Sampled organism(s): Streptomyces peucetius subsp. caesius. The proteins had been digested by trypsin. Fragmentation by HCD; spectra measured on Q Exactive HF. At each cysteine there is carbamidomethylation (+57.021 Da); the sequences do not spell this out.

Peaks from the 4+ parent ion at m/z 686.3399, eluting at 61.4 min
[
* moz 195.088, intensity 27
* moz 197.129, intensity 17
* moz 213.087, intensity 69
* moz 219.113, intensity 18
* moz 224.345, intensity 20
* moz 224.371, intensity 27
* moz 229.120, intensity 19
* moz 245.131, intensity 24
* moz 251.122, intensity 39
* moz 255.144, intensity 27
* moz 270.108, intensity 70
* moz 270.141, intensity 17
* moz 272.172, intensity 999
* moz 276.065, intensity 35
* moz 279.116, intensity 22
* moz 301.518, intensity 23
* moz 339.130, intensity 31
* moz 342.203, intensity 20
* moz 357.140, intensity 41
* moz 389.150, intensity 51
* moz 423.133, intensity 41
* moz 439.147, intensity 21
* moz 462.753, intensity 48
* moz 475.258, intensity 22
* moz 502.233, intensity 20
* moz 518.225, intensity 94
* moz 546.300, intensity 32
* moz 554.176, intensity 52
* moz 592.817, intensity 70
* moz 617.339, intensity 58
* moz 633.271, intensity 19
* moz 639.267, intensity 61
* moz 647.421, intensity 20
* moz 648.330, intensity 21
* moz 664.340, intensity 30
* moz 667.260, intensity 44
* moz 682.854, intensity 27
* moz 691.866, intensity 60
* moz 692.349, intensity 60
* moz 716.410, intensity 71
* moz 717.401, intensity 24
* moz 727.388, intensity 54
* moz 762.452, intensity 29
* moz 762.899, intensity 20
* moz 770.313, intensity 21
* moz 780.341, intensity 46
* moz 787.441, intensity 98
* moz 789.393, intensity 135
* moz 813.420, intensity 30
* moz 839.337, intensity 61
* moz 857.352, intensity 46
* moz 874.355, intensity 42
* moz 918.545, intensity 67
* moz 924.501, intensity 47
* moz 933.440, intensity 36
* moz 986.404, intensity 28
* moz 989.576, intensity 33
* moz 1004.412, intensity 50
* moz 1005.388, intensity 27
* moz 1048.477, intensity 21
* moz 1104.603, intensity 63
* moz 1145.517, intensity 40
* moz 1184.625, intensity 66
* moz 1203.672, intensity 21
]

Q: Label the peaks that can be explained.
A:
787.441  y8
716.410  y7
592.817  y11++
1184.625  y11
839.337  b8-H2O
639.267  b6
691.866  y13++
617.339  y6
727.388  y14++
1004.412  b9
462.753  y9++
924.501  y9
857.352  b8
546.300  y5
813.420  y16++
986.404  b9-H2O
195.088  b2
682.854  y13-H2O++
475.258  y4
770.313  b7
762.899  y15++

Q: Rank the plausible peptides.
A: GHTDDLMSFLTAAPTPYHAVAAATQR 99%

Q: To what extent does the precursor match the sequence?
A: The calculated m/z is 686.3381, so the error is +2.7 ppm.